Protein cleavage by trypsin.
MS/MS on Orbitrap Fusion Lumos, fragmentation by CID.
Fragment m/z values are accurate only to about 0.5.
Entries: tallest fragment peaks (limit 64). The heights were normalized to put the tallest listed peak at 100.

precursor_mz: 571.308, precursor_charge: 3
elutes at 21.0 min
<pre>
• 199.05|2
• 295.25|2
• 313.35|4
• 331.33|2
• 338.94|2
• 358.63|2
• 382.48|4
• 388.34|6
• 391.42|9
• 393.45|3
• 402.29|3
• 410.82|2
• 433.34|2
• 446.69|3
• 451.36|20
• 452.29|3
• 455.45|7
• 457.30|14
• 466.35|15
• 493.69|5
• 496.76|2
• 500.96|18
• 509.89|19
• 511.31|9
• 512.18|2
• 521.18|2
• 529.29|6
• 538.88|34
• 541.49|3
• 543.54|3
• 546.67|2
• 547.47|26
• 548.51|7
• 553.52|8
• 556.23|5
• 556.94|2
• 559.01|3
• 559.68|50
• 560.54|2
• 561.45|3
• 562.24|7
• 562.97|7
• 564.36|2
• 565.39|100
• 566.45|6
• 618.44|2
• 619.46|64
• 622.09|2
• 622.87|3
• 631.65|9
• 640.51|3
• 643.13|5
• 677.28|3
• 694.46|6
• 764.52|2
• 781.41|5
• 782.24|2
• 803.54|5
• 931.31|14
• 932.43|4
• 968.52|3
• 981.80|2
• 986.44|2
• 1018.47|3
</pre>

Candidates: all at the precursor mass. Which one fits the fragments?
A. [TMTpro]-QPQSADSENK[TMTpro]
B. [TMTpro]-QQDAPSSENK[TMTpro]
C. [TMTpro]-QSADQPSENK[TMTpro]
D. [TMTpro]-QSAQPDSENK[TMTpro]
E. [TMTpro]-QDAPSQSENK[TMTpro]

Choice E ([TMTpro]-QDAPSQSENK[TMTpro]). Matched fragment ions of the b and y series: 9 for A, 10 for B, 10 for C, 10 for D and 14 for E.

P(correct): 99%
Explained peaks: {"y1": 451.36, "y2": 565.39, "y3": 694.46, "y4": 781.41, "y4++": 391.42, "y5++": 455.45, "y9++": 640.51, "b3": 619.46, "b5": 803.54, "b5++": 402.29, "b6": 931.31, "b6++": 466.35, "b7": 1018.47, "b7++": 509.89, "b6-H2O++": 457.30, "b7-H2O++": 500.96, "y7++ or y2-H2O": 547.47, "b9++ or y9-H2O++": 631.65, "y1 13C": 452.29, "y2 13C": 566.45, "y4 13C": 782.24, "b6 13C": 932.43}